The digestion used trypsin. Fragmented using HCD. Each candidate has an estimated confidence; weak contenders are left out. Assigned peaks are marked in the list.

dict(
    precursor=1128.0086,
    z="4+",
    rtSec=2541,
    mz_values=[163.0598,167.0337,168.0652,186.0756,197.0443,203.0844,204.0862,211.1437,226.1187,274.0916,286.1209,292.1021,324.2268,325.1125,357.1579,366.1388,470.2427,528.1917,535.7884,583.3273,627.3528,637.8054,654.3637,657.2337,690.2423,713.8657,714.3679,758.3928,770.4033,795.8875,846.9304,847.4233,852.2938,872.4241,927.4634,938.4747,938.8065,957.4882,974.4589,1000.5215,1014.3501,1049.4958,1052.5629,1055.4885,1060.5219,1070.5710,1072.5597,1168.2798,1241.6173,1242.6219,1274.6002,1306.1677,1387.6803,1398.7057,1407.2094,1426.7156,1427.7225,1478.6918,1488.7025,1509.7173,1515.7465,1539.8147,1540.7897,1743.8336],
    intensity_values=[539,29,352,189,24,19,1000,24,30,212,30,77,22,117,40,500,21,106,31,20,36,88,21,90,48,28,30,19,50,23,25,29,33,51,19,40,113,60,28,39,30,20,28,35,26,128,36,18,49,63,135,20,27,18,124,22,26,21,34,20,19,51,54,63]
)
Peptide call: no reliable match
Observed mass: 4508.005 Da